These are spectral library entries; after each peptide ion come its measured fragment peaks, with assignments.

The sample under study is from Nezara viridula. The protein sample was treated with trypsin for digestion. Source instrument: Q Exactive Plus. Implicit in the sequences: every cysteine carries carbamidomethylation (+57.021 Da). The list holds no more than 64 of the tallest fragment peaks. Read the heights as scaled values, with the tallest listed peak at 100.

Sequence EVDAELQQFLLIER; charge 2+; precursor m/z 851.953
1474.784|30(y12) 1359.757|16(y11) 1302.668|14 1288.721|59(y10) 1217.642|12 1159.673|96(y9) 1083.499|16 1046.589|100(y8)
1029.556|11 918.536|78(y7) 790.478|40(y6) 731.369|11 643.412|17(y5) 624.316|35 572.304|10 544.225|11(b5)
530.329|40(y4) 526.212|34(b5-18) 417.244|43(y3) 415.182|18(b4) 397.171|18(b4-18) 369.181|11 362.208|9 357.178|14
344.145|14(b3) 326.134|56(b3-18) 316.114|42(internal DAE) 304.161|58(y2) 260.195|11 244.092|15 242.149|10(internal LQ) 217.135|9
211.107|17(b2-18) 201.123|54(a2) 201.086|11(internal AE) 187.070|17(internal DA) 183.112|12 175.589|9 175.119|32(y1) 157.609|9
130.050|9 120.081|42(immonium F)
Assignment confidence: almost certain, 99%

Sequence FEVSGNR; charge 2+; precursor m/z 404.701
685.377|4 661.326|12(y6) 644.312|1 643.317|3(y6-18) 584.246|1 557.291|3 532.283|79(y5) 515.255|3(y5-17)
514.270|3(y5-18) 464.261|3 451.266|2 433.215|44(y4) 416.188|3(y4-17) 399.160|1 346.183|8(y3) 329.157|2(y3-17)
277.118|48(b2) 249.123|69(a2) 231.113|2 217.112|1(y4^2) 199.181|2 187.108|3(internal VS) 186.124|2 186.091|8
183.113|2 175.119|8(y1) 158.092|1(y1-17) 155.081|2 147.113|1 136.076|3 130.086|1 129.102|14
127.087|2 120.081|100(immonium F) 112.087|1(immonium R-17) 110.071|3 102.055|7(immonium E) 86.097|12 84.081|4 84.045|3(immonium E-18)
72.081|11(immonium V) 70.066|28 67.044|4
Assignment confidence: almost certain, 99%

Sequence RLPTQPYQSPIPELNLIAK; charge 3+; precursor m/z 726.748
1309.632|5 1281.699|14(b11) 1253.707|5 1238.645|9 1194.708|15(y11) 1107.673|30(y10) 1071.558|30(b9) 1054.545|10(b9-18+i)
1053.541|10(b9-18) 1043.556|5(a9) 985.005|4 984.524|21(b8) 928.468|10 897.538|100(y8) 856.463|22(b7) 828.465|4
813.378|3 800.479|3(y7) 680.403|6 671.445|11(y6) 655.319|5 596.351|76(b5) 584.809|6(b10^2) 568.348|3
567.313|12(internal PELNL) 536.281|20(b9^2) 527.279|15(b9-18^2) 492.771|3(b8^2) 483.761|3(b8-18^2) 468.291|4(b4) 454.227|3(internal PELN) 449.274|33(y8^2)
428.734|5(b7^2) 389.182|16(internal QPY) 347.207|11(b6^2) 331.237|3(y3) 329.218|3 298.678|5(b5^2) 289.674|3(b5-18^2) 270.192|3(b2)
261.123|10(internal PY) 244.128|3 233.128|17(internal PY-28) 227.103|4(internal PE) 218.150|3(y2) 211.144|15(internal LP) 199.107|4(internal PT) 186.124|3
183.149|28(internal LP-28)
Assignment confidence: almost certain, 99%

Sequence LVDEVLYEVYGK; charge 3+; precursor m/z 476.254
1124.374|2 970.508|2 871.455|5(y7) 769.488|22 758.370|40(y6) 669.375|4(b6) 595.307|31(y5) 581.290|6
577.297|12(y5-18) 570.311|3 569.376|4 556.298|14(b5) 528.303|7(a5) 511.275|3 466.265|28(y4) 457.229|39(b4)
456.292|8 443.215|8(internal VDEV) 439.215|2(b4-18) 429.234|7(a4) 395.265|2 392.181|10(internal YEV) 379.690|5(y6^2) 378.129|2
374.170|2(internal YEV-18) 367.197|44(y3) 358.158|2 348.192|2 344.145|40(internal VDE) 328.188|10(b3) 326.247|2 326.134|2(internal VDE-18)
293.112|19(internal YE) 277.153|4(internal LY) 265.117|6(internal YE-28) 264.653|2 263.138|2(internal VY) 254.147|2 249.159|2(internal LY-28) 245.077|25(internal DE)
235.143|2(internal VY-28) 229.118|6(internal EV) 217.081|6(internal DE-28) 216.134|5 215.103|5(internal VD) 213.160|14(b2) 204.134|31(y2) 201.124|9(internal EV-28)
187.108|2(y2-17) 186.124|6(y2-18) 185.165|20(a2) 185.128|2 183.113|2 175.119|2 173.128|2 157.133|14
147.113|10(y1) 136.076|100(immonium Y) 133.086|3 130.086|6(y1-17) 129.102|13(y1-18) 120.081|13 119.049|2 102.055|8(immonium E)
Assignment confidence: almost certain, 99%